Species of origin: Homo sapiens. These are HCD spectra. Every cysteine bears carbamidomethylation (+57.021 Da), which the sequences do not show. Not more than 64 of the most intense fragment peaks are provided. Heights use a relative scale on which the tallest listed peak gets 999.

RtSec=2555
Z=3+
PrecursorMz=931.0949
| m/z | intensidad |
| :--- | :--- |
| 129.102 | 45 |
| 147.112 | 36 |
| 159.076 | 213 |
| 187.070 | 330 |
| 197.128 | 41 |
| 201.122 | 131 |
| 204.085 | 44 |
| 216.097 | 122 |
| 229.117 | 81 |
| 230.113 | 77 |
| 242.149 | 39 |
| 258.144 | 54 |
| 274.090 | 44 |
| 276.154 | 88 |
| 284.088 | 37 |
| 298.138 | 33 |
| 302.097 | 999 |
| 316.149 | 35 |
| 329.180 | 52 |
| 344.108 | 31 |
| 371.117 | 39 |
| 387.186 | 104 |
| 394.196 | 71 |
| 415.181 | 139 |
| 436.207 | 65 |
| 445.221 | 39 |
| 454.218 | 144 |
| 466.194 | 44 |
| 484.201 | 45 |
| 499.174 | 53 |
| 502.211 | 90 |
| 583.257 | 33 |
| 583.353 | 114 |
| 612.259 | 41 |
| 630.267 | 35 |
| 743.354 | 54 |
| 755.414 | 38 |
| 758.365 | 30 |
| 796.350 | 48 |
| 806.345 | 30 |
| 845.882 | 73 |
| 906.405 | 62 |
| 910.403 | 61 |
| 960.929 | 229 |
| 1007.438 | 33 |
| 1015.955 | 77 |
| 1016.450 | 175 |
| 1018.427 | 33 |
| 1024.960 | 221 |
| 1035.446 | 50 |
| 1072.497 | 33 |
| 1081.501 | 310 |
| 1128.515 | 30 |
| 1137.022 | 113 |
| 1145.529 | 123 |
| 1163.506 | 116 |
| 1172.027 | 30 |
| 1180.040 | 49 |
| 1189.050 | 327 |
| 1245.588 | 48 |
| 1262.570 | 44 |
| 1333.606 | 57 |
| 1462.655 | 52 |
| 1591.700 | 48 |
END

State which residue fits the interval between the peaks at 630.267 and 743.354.
It works out to 113.087, which fits leucine or isoleucine (L/I) (residue mass 113.084).

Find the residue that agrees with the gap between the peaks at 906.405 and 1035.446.
The gap comes to 129.041. The residue that fits is glutamate (E), residue mass 129.043.

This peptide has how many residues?
24 residues.

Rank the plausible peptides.
DADLSQLQTEVEEAVQECRNAEEK - 0.99

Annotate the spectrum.
129.10  y(1)-H2O
147.11  y(1)
159.08  a(2)
187.07  b(2)
201.12  int(LS)
216.10  int(SQ)
229.12  int(DL)
230.11  int(QT)
242.15  int(QL)
258.14  y(2)-H2O
276.15  y(2)
284.09  b(3)-H2O
298.14  int(DLS-H2O)
302.10  b(3)
316.15  int(DLS)
329.18  int(LSQ)
387.19  y(3)-H2O
415.18  b(4)
484.20  b(5)-H2O
502.21  b(5)
612.26  b(6)-H2O
630.27  b(6)
743.35  b(7)
796.35  y(13)^2
845.88  y(14)^2
906.41  y(7)
910.40  y(15)^2
960.93  y(16)^2
1015.96  y(17)-H2O^2
1016.45  y(17)-NH3^2
1018.43  y(8)-NH3
1024.96  y(17)^2
1035.45  y(8)
1072.50  y(18)-H2O^2
1081.50  y(18)^2
1137.02  y(19)-NH3^2
1145.53  y(19)^2
1163.51  y(9)
1180.04  y(20)-H2O^2
1189.05  y(20)^2
1245.59  y(21)^2
1262.57  y(10)
1333.61  y(11)
1462.66  y(12)
1591.70  y(13)

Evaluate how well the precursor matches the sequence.
The expected m/z is 931.0944, making the error +0.5 ppm.

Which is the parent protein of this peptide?
Myosin-7 (MYH7, P12883), residues 1731 to 1754.

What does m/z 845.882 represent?
What appears at m/z 845.882 is y(14)^2, namely the last 14 residues (VEEAVQECRNAEEK), charge 2+.